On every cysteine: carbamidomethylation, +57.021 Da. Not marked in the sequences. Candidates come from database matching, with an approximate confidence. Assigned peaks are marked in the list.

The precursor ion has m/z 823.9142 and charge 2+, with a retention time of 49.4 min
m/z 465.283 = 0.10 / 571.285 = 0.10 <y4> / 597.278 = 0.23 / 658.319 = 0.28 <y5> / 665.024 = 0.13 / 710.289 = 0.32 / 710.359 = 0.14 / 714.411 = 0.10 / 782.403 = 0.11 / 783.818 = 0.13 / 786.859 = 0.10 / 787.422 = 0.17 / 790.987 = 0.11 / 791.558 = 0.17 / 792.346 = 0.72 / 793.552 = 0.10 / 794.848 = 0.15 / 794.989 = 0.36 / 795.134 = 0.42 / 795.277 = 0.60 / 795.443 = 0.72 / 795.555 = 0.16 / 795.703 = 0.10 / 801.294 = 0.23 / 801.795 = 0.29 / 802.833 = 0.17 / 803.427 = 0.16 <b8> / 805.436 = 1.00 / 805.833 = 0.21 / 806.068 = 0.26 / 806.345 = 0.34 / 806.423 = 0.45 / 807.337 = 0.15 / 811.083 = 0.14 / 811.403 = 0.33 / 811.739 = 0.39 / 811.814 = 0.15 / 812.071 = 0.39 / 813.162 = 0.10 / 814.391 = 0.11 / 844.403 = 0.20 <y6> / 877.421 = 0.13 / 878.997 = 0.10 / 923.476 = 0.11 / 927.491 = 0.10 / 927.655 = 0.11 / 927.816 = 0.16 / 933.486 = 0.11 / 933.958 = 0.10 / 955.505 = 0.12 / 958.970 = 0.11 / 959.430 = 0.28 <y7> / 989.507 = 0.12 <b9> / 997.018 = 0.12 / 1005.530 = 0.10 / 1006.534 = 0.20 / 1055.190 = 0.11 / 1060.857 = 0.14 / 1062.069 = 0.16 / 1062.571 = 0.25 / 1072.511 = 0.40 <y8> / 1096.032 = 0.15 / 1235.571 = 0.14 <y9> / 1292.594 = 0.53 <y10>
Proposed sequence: LGALGYLDWSYFNK, 99%
Modified residues: none
Molecular formula: C80H111N17O21
Precursor error: -0.1 ppm
Intensity explained: 15%
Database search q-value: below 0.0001
Measured neutral mass: 1645.814 Da
Order taken from the database: L1-L4, Y11-K14

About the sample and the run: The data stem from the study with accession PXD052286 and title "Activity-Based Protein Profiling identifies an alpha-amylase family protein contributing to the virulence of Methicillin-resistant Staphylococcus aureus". Sample species: Staphylococcus aureus. The digesting enzyme was trypsin. Setup: LTQ Orbitrap, CID.